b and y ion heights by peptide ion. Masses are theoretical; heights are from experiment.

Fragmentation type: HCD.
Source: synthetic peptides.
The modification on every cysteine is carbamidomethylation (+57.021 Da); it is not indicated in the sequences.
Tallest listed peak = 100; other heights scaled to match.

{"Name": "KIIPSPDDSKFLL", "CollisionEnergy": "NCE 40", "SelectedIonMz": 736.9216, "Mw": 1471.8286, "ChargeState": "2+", "peak_mz": [132.102,242.186,245.186,355.270,392.254,467.748,520.349,539.355,607.381,722.408,751.435,837.435,866.462,934.488,953.494,1021.520,1081.589,1118.573,1231.657], "abundance": [6.9,44.7,27.8,100.0,2.9,10.0,18.4,7.0,8.5,4.4,3.8,4.3,6.7,20.0,8.3,3.7,5.6,18.9,3.7], "assignment": ["y1","b2","y2","b3","y3","y8²⁺","y4","b5","y5","y6","b7","y7","b8","y8","b9","y9","b10","y10","y11"]}

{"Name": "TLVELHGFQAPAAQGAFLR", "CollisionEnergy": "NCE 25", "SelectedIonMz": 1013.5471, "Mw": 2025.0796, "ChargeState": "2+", "peak_mz": [175.119,215.139,435.271,443.250,556.334,563.330,691.389,693.393,735.884,750.414,792.426,856.947,897.483,906.481,930.516,1001.553,1025.542,1096.579,1129.611,1276.680,1333.701,1335.706,1470.760], "abundance": [11.7,5.0,3.8,21.9,13.7,4.6,6.1,43.5,62.1,18.4,33.0,26.0,22.7,21.8,65.1,37.9,26.4,38.0,28.1,24.3,100.0,4.6,48.0], "assignment": ["y1","b2","y3","b4","b5","y5","y6","b6","y14²⁺","b7","y15²⁺","y16²⁺","b8","y17²⁺","y9","y10","b9","b10","y11","y12","y13","b13","y14"]}

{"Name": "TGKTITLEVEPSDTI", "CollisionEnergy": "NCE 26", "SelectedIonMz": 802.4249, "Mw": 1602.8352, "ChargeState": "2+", "peak_mz": [132.102,233.150,287.171,348.177,388.219,435.209,532.261,602.351,661.304,686.354,715.435,736.878,760.372,844.477,889.415,943.546,1002.499,1072.589,1103.547,1256.673,1371.700], "abundance": [1.8,17.4,3.3,3.8,3.2,2.1,100.0,6.3,19.0,8.4,21.1,11.1,4.5,14.1,6.5,24.4,3.1,47.9,3.3,3.8,8.5], "assignment": ["y1","y2","b3","y3","b4","y4","y5","b6","y6","b13²⁺","b7","b14²⁺","y7","b8","y8","b9","y9","b10","y10","b12","b13"]}

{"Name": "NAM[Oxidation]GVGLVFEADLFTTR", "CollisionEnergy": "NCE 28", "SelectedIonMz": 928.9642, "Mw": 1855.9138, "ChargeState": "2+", "peak_mz": [175.119,186.087,276.167,333.123,377.214,390.144,489.213,524.283,546.234,637.367,656.351,659.318,734.396,752.394,758.387,762.906,823.431,836.424,871.943,905.455,952.473,1034.498,1099.542,1105.535,1198.610,1220.562,1311.694,1333.646,1368.716,1467.784,1524.806], "abundance": [3.4,5.0,3.2,19.5,13.6,21.4,34.8,12.8,7.6,15.4,0.6,19.3,0.9,11.2,16.2,0.6,21.6,13.6,1.8,2.7,27.2,2.3,93.7,1.5,60.5,0.8,16.5,1.7,100.0,8.9,21.8], "assignment": ["y1","b2","y2","b3","y3","b4","b5","y4","b6","y5","y11²⁺","b7","y13²⁺","y6","b8","y14²⁺","y7","y15²⁺","y16²⁺","b9","y8","b10","y9","b11","y10","b12","y11","b13","y12","y13","y14"]}

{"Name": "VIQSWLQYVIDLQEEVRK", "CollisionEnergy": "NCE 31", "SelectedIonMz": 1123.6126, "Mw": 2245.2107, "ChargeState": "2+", "peak_mz": [213.160,341.218,402.282,428.250,531.325,614.330,660.367,727.414,788.426,901.510,909.991,1016.537,1017.536,1018.536,1129.621,1228.690,1391.753,1519.812], "abundance": [11.8,65.1,17.7,52.1,18.0,25.4,25.8,24.4,21.3,76.6,16.9,81.9,83.2,84.9,100.0,77.9,73.6,61.8], "assignment": ["b2","b3","y3","b4","y4","b5","y5","b6","y6","y7","y14²⁺","y8","y16²⁺","b8","y9","y10","y11","y12"]}